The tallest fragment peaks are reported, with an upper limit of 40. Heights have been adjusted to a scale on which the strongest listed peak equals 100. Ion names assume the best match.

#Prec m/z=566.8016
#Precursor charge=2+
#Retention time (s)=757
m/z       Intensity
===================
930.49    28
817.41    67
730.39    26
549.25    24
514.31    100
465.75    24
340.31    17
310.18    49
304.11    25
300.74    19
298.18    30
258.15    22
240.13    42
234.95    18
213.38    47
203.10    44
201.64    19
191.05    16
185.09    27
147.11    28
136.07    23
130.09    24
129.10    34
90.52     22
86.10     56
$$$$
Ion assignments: y1 +K = 147.11; y4 +PNR = 514.31; y6 +TD = 730.39; y7 +S = 817.41; y8 +L = 930.49; y8^2 = 465.75; b2 +TT = 203.10; y1-H2O = 129.10; y1-NH3 = 130.09; b2-H2O = 185.09; b3-H2O = 298.18; L/I immonium = 86.10
First choice: TTLSTDPNRK
Conf.: confident
Modified residues: none
Elemental formula: C46H81N15O18
Precursor error: +0.2 ppm
Intensity explained: 59%
Observed mass: 1131.589 Da

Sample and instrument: The sample material stems from Maribacter sp. MAR_2009_72. Sample conditions: strain: MAR_2009_72 (DSM 29384); material: cells; medium: HaHa_100V with 0.3 g/L casamino acids; treatment: galactose; dose: 2 g/L; time: harvest at OD600 0.25. The peptides result from digestion with trypsin. MS/MS on Q Exactive HF, fragmentation by HCD.